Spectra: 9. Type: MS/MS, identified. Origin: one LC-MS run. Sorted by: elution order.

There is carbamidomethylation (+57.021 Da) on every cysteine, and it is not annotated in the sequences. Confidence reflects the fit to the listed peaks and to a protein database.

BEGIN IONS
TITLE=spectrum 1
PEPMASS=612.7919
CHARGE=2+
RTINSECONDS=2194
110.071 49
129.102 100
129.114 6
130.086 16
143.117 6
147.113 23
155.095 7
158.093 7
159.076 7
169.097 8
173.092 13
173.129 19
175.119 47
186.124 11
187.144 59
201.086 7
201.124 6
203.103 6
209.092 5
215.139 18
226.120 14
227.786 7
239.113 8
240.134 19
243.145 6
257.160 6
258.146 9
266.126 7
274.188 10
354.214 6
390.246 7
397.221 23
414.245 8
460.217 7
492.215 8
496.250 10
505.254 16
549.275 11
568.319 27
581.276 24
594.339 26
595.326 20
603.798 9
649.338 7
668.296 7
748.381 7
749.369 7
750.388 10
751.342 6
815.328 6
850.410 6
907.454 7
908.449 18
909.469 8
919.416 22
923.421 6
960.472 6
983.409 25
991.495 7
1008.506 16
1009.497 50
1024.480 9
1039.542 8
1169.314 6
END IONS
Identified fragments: Imm-H 110.071 | y1-H2O 129.102 | y1-NH3 130.086 | y1 147.113 | a2 173.129 | b2 201.124 | precursor-H2O(2+) 603.798 | y7 923.421 | y8 1024.480
Sequence: SLTDQHCVHK, probability 90%
Mods: only the fixed ones
Formula: C50H81N17O17S
Explained intensity: 25%
Backbone bonds with an ion: 3 of 9
Protein: Nonsense-mediated mRNA decay factor SMG8 (Smg8, Q8VE18)
Precursor neutral mass: 1223.569 Da

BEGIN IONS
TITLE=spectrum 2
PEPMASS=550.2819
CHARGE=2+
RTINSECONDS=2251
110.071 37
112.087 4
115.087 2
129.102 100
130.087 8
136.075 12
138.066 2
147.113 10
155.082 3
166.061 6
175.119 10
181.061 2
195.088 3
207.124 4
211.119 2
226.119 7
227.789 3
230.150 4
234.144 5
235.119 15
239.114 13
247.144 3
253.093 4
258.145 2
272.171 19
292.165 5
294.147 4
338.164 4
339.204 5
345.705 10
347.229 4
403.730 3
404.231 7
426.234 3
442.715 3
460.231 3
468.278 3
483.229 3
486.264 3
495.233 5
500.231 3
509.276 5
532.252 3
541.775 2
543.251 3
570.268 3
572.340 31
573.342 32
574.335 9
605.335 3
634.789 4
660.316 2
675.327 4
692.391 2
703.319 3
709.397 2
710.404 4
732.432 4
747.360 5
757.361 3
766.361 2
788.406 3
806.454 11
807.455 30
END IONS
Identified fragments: Imm-H 110.071 | y1-H2O 129.102 | y1-NH3 130.087 | y1 147.113 | a2 211.119 | y2-CH4SO 230.150 | b2 239.114 | y2 294.147 | b7-H2O(2+) 338.164 | b5 495.233 | precursor-NH3(2+) 541.775 | y5 605.335 | b7-H2O 675.327 | b8-H2O 788.406
Sequence: HTAANPTIM(ox)K, probability 90%
Mods: oxidation on M9
Formula: C46H78N14O15S
Explained intensity: 38%
Backbone bonds with an ion: 4 of 9
Precursor neutral mass: 1098.549 Da

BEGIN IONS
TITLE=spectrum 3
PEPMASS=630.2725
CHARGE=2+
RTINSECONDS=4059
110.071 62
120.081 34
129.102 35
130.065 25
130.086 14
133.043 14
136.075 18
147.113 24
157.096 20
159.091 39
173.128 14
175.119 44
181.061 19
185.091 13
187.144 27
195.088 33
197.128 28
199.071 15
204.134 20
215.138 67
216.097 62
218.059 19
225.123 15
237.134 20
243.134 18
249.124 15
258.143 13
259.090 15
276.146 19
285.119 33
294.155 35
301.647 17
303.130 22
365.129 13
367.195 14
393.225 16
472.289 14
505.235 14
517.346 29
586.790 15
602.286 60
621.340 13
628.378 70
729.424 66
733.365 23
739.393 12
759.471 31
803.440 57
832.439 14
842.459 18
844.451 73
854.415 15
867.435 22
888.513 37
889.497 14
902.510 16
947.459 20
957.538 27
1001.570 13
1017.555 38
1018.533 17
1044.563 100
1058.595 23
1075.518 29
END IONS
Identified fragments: Imm-F 120.081 | y1-H2O 129.102 | y1-NH3 130.086 | a1 133.043 | Imm-Y 136.075 | y1 147.113 | y2 204.134 | b2 218.059 | b3 365.129 | y3 367.195
Sequence: CGFQDDVAYGK, probability 90%
Mods: only the fixed ones
Formula: C54H78N14O19S
Explained intensity: 11%
Backbone bonds with an ion: 5 of 10
Protein: Unconventional myosin-Id (Myo1d, Q5SYD0)
Precursor neutral mass: 1258.530 Da
Probably co-isolated: SQSIDTPGVISR [z=2] - y1 175.119 | b2 216.097 | b3 303.130 | y6 628.378 | y7 729.424 | y8 844.451 | y9 957.538 | y10 1044.563

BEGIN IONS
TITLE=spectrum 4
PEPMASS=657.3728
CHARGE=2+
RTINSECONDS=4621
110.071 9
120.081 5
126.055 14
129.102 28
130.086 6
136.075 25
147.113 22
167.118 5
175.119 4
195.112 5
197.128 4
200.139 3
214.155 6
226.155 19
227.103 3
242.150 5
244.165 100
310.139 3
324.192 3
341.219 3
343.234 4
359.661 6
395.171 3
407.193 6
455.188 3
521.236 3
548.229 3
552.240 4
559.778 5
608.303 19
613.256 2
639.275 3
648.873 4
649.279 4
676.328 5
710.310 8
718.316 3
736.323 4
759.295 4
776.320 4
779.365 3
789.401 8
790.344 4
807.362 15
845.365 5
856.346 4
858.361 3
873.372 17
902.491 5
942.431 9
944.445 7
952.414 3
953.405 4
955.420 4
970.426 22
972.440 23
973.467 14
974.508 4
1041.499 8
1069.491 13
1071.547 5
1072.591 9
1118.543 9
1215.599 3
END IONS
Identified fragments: y1 175.119 | a2 214.155 | b2 242.150 | b3-NH3 324.192 | b3 341.219 | y4 548.229 | y5 676.328 | y6 789.401 | y7 902.491 | y9 1072.591
Sequence: QLVALLKDEER, probability 90%
Mods: none
Formula: C57H100N16O19
Explained intensity: 9%
Backbone bonds with an ion: 7 of 10
Protein: Epsin-2 (Epn2, Q8CHU3)
Precursor neutral mass: 1312.731 Da

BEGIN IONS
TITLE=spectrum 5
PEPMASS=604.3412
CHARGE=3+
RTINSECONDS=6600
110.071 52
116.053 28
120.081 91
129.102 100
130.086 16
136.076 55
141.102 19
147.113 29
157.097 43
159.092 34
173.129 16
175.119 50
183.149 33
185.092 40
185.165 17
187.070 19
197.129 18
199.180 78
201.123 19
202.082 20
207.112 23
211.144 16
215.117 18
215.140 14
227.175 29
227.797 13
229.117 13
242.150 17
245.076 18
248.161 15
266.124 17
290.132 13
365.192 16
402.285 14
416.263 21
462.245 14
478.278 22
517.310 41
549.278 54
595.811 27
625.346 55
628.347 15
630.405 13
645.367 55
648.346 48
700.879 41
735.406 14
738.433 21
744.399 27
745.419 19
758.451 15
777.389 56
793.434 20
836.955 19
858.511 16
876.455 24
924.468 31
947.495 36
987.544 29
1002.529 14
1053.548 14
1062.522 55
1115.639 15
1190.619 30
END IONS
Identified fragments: Imm-W 159.092 | y1 175.119 | a2 199.180 | b2 227.175 | y3 462.245 | y4 549.278 | y10(2+) 595.811 | y5 648.346 | y12(2+) 700.879 | y13(2+) 744.399 | y6 777.389 | y7 876.455 | y8 947.495 | y9 1062.522 | y10 1190.619
Sequence: LLPSPLKDAVEVSTWR, probability 99%
Mods: none
Formula: C83H135N21O24
Explained intensity: 32%
Backbone bonds with an ion: 12 of 15
Protein: Integrator complex subunit 9 (Ints9, Q8K114)
Precursor neutral mass: 1810.002 Da
Probably co-isolated: HQVLFIADEIQTGLAR [z=3] - b2 266.124 | b3 365.192 | y4 416.263 | b4 478.278 | y5 517.310 | b5 625.346 | y6 645.367 | b6 738.433 | y7 758.451

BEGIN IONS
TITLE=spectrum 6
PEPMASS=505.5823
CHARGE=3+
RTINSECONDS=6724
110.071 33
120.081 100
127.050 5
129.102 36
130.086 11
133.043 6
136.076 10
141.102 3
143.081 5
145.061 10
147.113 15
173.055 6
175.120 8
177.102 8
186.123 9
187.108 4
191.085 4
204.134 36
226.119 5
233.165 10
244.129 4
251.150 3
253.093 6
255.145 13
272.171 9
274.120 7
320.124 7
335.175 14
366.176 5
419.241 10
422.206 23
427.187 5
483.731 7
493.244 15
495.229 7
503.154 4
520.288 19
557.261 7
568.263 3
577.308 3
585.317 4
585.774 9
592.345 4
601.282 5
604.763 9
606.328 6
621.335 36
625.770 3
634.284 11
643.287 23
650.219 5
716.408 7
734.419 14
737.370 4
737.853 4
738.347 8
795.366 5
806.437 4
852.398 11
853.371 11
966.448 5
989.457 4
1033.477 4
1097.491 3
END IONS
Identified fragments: Imm-F 120.081 | a1 133.043 | y1 175.120 | y2-NH3 255.145 | y2 272.171 | y3 419.241 | b5-H2O 503.154 | y4 520.288 | y5 621.335 | b6-H2O 650.219 | y6-H2O 716.408 | y6 734.419
Sequence: CSEGSFLLTTFPR, probability 90%
Mods: only the fixed ones
Formula: C67H103N17O21S
Explained intensity: 33%
Backbone bonds with an ion: 6 of 12
Precursor neutral mass: 1513.725 Da

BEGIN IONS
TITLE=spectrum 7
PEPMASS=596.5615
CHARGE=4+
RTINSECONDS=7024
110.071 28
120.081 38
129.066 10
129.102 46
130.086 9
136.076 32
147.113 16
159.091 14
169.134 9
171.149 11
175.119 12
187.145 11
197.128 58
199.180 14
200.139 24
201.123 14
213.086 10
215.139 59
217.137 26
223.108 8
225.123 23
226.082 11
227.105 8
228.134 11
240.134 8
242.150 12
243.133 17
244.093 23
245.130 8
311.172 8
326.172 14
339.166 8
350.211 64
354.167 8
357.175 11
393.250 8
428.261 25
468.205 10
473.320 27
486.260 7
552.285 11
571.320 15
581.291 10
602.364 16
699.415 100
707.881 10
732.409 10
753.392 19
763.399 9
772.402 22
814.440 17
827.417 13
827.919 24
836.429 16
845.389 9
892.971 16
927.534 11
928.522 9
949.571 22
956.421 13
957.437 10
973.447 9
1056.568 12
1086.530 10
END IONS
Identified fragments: y1-H2O 129.102 | y1-NH3 130.086 | y1 147.113 | y3-NH3(2+) 200.139 | internal-DP 213.086 | a2 215.139 | b2-H2O 225.123 | internal-EN-H2O 226.082 | internal-NI 228.134 | internal-IQ 242.150 | b2 243.133 | internal-EN 244.093 | internal-LDP 326.172 | internal-LEN-H2O 339.166 | y6(2+) 350.211 | b3-H2O 354.167 | internal-LEN 357.175 | b4-H2O 468.205 | y4 473.320 | b5-H2O 581.291 | y5 602.364 | y6 699.415 | y12(2+) 707.881 | y13-H2O(2+) 763.399 | y13(2+) 772.402 | y7 814.440 | y14-NH3(2+) 827.919 | y14(2+) 836.429 | y15(2+) 892.971 | y8 927.534 | y9 1056.568
Sequence: ELENIIQETEKELDPEGLRK, probability 99%
Mods: none
Formula: C102H171N27O38
Explained intensity: 57%
Backbone bonds with an ion: 12 of 19
Protein: Protein OS-9 (Os9, Q8K2C7)
Precursor neutral mass: 2382.217 Da

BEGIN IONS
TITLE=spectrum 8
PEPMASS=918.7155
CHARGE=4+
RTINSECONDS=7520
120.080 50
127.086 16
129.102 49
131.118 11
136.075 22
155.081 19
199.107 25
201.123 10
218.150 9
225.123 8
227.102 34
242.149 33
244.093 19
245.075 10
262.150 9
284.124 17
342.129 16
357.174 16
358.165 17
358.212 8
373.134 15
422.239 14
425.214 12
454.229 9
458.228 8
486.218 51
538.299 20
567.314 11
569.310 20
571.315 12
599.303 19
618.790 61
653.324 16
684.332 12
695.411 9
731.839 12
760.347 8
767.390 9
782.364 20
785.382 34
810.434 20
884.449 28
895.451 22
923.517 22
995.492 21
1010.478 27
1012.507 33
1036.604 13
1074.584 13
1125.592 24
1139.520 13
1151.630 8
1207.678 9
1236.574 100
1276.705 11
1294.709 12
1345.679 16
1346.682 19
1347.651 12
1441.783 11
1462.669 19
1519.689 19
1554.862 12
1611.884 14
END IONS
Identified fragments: Imm-F 120.080 | internal-GP-CO 127.086 | Imm-Y 136.075 | internal-GP 155.081 | internal-PE-CO 199.107 | internal-LS 201.123 | b2-NH3 225.123 | internal-PE 227.102 | b2 242.149 | internal-QD 244.093 | internal-DE 245.075 | y2 262.150 | internal-GPE 284.124 | internal-PED 342.129 | b3 357.174 | internal-QDE 373.134 | y3 425.214 | b4 486.218 | y4 538.299 | b5 599.303 | y10(2+) 618.790 | y5 653.324 | y12(2+) 731.839 | y13(2+) 760.347 | b7 767.390 | y6 782.364 | y7 895.451 | y8 1010.478 | y9 1139.520 | y10 1236.574 | y12 1462.669 | y13 1519.689
Sequence: IQDEIPALSVSRPQTGLSFLGPEPEDLEDLYSR, probability 99%
Mods: none
Formula: C162H255N41O56
Explained intensity: 59%
Backbone bonds with an ion: 16 of 32
Protein: 26S proteasome regulatory subunit 6B (Psmc4, P54775)
Precursor neutral mass: 3670.833 Da

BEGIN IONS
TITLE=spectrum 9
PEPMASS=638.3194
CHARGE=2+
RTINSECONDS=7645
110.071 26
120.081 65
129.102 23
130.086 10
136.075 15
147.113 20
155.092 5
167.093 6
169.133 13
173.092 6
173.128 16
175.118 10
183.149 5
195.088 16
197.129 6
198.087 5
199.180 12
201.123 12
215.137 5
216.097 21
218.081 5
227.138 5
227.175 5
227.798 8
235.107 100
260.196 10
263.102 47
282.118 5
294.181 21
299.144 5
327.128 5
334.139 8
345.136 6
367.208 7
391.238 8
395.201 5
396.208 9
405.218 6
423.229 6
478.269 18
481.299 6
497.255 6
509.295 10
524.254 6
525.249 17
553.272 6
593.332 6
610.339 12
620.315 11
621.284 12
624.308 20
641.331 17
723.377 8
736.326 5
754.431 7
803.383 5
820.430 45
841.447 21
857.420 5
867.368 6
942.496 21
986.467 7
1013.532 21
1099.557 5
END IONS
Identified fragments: Imm-F 120.081 | y1-H2O 129.102 | y1-NH3 130.086 | y1 147.113 | a2 199.180 | b2 227.175 | y2 294.181 | y3 391.238 | b5-H2O 509.295 | y5 620.315
Sequence: LIGGWEDNPFK, probability 98%
Mods: none
Formula: C60H86N14O17
Explained intensity: 21%
Backbone bonds with an ion: 5 of 10
Protein: Fibrocystin-L (Pkhd1l1, Q80ZA4)
Precursor neutral mass: 1274.624 Da

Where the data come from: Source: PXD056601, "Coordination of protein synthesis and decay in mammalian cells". Species: Mus musculus. Protease: trypsin. Acquired on Orbitrap Exploris 480 with HCD.